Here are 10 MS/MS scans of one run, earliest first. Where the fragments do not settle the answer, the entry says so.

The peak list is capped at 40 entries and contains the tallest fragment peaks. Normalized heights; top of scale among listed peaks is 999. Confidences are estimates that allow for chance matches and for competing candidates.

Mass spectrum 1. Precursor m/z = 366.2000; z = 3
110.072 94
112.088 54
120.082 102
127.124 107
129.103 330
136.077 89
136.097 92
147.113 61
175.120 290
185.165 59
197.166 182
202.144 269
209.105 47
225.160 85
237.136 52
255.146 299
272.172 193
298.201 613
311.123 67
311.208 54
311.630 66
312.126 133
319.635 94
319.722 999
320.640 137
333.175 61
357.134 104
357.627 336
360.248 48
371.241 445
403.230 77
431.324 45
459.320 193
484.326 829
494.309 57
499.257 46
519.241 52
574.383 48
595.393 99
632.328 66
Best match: VHAEEKLDR (90%)
Identified fragments: 110.072 Imm-H, 112.088 Imm-R-17, 175.120 y1, 237.136 b2, 333.175 y8(3+), 403.230 y3, 499.257 y8(2+)

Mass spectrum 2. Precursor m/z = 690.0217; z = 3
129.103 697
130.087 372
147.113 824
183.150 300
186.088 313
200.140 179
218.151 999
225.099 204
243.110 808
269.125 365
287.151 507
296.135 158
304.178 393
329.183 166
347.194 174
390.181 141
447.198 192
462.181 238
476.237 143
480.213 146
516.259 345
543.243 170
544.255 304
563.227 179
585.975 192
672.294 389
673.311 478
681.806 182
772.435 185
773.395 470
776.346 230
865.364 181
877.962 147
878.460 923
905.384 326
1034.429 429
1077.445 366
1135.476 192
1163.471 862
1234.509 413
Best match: ANGAPISQGVDTANPTKQGNK (90%)
Identified fragments: 129.103 y1-18, 130.087 y1-17, 147.113 y1, 186.088 b2, 225.099 b3-18, 243.110 b3, 296.135 b4-18, 329.183 int. ISQ, 772.435 y7, 877.962 y17(2+)

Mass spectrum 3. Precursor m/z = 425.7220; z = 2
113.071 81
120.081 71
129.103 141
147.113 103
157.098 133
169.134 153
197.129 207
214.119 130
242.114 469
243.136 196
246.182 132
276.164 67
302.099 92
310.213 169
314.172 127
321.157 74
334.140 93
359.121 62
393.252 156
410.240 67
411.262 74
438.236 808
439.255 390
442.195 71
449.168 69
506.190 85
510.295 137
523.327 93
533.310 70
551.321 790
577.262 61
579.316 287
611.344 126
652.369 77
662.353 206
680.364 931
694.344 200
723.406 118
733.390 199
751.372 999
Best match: EAQEFVK (70%); something else (30%)
Identified fragments: 120.081 Imm-F, 129.103 y1-18, 147.113 y1, 246.182 y2, 393.252 y3

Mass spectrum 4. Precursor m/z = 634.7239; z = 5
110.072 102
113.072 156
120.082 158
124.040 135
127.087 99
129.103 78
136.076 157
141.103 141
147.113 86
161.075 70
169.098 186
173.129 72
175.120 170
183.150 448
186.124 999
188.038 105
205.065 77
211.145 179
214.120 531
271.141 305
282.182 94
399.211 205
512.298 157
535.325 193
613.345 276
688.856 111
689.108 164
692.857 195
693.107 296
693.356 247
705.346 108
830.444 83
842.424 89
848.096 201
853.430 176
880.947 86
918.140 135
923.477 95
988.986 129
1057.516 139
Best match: NVGMPIAM[+15.9949]LLHTDGAHERPGGDATVTISHR (55%); NVGM[+15.9949]PIAMLLHTDGAHERPGGDATVTISHR (30%)
Identified fragments, assuming the first: 110.072 Imm-H, 175.120 y1, 183.150 int. PI-28, 186.124 a2, 211.145 int. PI, 214.120 b2, 271.141 b3, 282.182 int. PIA, 399.211 y3, 512.298 y4, 613.345 y5, 705.346 b13(2+), 853.430 y24(3+), 880.947 y17(2+), 923.477 y26(3+), 988.986 y19(2+), 1057.516 b20(2+)

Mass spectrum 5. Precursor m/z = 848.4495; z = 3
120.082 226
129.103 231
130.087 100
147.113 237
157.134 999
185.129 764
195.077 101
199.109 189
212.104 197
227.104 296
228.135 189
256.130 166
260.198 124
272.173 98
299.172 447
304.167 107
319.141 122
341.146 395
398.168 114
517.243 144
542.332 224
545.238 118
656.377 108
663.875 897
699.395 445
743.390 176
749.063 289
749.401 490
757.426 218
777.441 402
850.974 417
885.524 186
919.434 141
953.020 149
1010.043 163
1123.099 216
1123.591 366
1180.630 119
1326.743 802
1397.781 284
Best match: AINPENGFFGVAPGTSVKTNPNAIK (99%)
Identified fragments: 120.082 Imm-F, 129.103 y1-18, 130.087 y1-17, 147.113 y1, 157.134 a2, 185.129 b2, 199.109 int. PE-28, 212.104 int. NP, 227.104 int. PE, 228.135 int. IN, 256.130 int. PGT, 260.198 y2, 299.172 b3, 304.167 int. FGV, 319.141 int. NGF, 341.146 int. NPE, 398.168 int. PENG, 542.332 y5, 545.238 int. PENGF, 656.377 y6, 663.875 y13(2+), 699.395 y14(2+), 749.063 y22(3+), 749.401 y22(3+)+i, 757.426 y7, 777.441 y16(2+), 850.974 y17(2+), 885.524 y8, 953.020 y19(2+), 1010.043 y20(2+), 1123.099 y22(2+), 1123.591 y22(2+)+i, 1326.743 y13, 1397.781 y14

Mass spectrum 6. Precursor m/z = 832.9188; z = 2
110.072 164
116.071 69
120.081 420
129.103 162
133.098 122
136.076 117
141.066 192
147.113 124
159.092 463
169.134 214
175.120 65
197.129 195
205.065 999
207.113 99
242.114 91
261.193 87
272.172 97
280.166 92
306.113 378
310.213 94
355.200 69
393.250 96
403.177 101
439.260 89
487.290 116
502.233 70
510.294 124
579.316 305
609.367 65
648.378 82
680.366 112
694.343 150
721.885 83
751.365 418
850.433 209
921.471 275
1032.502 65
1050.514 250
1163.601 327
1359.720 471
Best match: M[+15.9949]GTPVLEAVGDGEFVK (99%)
Identified fragments: 120.081 Imm-F, 129.103 y1-18, 141.066 b2-64, 147.113 y1, 169.134 int. PV-28, 197.129 int. PV, 205.065 b2, 242.114 b3-64, 306.113 b3, 310.213 int. PVL, 355.200 int. GTPV, 393.250 y3, 439.260 int. PVLE, 502.233 b5, 510.294 int. PVLEA, 579.316 y5, 680.366 y13(2+), 694.343 y6, 721.885 y14-18(2+), 751.365 y7, 850.433 y8, 921.471 y9, 1032.502 y10-18, 1050.514 y10, 1163.601 y11, 1359.720 y13

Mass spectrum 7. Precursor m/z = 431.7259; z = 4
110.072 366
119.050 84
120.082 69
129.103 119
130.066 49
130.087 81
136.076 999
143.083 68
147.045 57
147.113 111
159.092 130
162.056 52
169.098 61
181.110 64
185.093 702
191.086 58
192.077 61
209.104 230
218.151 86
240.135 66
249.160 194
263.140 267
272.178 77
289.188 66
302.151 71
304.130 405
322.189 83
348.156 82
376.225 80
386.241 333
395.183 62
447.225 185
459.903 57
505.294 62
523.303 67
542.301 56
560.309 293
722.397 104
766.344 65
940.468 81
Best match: YLAHWLSMAQHPAAK (99%)
Identified fragments: 110.072 Imm-H, 129.103 y1-18, 130.087 y1-17, 136.076 Imm-Y, 143.083 int. AA, 147.113 y1, 159.092 Imm-W, 169.098 int. PA, 181.110 int. AH-28, 209.104 int. AH, 218.151 y2, 240.135 int. PAA, 249.160 a2, 289.188 y3, 322.189 int. LAH, 386.241 y4, 395.183 int. AHW, 523.303 y5, 722.397 y7, 940.468 y9

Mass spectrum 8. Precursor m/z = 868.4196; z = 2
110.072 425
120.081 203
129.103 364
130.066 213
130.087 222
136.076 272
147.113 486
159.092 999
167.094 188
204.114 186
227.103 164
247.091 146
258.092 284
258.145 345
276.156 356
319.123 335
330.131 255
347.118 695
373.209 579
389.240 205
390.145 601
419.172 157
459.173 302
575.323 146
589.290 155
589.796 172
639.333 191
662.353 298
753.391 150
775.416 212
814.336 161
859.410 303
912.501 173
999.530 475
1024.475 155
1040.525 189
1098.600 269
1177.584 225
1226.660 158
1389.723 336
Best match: WC[+57.0215]YQVSHLSWLEK (99%)
Identified fragments: 110.072 Imm-H, 129.103 y1-18, 130.087 y1-17, 136.076 Imm-Y, 147.113 y1, 159.092 Imm-W, 258.145 y2-18, 276.156 y2, 319.123 a2, 347.118 b2, 389.240 y3, 575.323 y4, 662.353 y5, 859.410 p-18(2+), 912.501 y7, 999.530 y8, 1098.600 y9, 1226.660 y10, 1389.723 y11

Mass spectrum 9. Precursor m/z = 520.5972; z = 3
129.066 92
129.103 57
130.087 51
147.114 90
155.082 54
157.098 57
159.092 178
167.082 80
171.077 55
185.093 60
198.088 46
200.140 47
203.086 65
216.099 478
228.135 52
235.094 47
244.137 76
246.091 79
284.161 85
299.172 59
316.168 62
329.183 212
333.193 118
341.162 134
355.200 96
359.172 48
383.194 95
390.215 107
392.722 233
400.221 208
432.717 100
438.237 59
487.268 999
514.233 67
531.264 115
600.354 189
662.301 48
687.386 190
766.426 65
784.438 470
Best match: TNLAMMNPSLPGWK (99%)
Identified fragments: 129.103 y1-18, 130.087 y1-17, 147.114 y1, 155.082 int. PG, 157.098 int. PS-28, 159.092 Imm-W, 167.082 int. PS-18, 185.093 int. PS, 198.088 b2-18, 200.140 int. NL-28, 203.086 int. AM, 216.099 b2, 228.135 int. NL, 244.137 y4(2+), 246.091 int. MN, 299.172 int. NLA, 316.168 y2-17, 329.183 b3, 333.193 y2, 341.162 int. PGW, 355.200 int. SLPG, 383.194 b4-17, 390.215 y3, 392.722 y7(2+), 400.221 b4, 487.268 y4, 514.233 b5-17, 531.264 b5, 600.354 y5, 662.301 b6, 687.386 y6, 766.426 y7-18, 784.438 y7

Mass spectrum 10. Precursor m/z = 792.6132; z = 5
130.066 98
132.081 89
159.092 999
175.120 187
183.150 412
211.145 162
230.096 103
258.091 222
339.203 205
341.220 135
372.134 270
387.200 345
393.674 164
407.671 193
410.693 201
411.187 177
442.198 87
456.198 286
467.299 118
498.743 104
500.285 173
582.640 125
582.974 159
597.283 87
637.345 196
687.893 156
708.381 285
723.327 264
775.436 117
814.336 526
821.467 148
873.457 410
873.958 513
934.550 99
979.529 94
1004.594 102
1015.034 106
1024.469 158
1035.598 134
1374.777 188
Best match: C[+57.0215]LHSVGC[+57.0215]PLPLQKPLVNNWPC[+57.0215]NPELTLIAHLPDR (90%)
Identified fragments: 159.092 Imm-W, 175.120 y1, 183.150 int. PL-28, 211.145 int. PL, 230.096 int. C[+57.0215]P-28, 258.091 int. C[+57.0215]P, 339.203 int. PLQ, 372.134 int. PC[+57.0215]N, 387.200 y3, 407.671 b7(2+), 411.187 b3, 456.198 b8(2+), 467.299 int. PLQK, 500.285 y4, 582.640 y15(3+), 582.974 y15(3+)+i, 597.283 b5, 637.345 y5, 687.893 y12(2+), 708.381 y6, 814.336 b7, 821.467 y7, 873.457 y15(2+), 873.958 y15(2+)+i, 934.550 y8, 1024.469 b9, 1035.598 y9, 1374.777 y12

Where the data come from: Sampled organism(s): Homo sapiens. Proteins were subjected to digestion with trypsin. The measurements used Q Exactive as the mass spectrometer and HCD for fragmentation.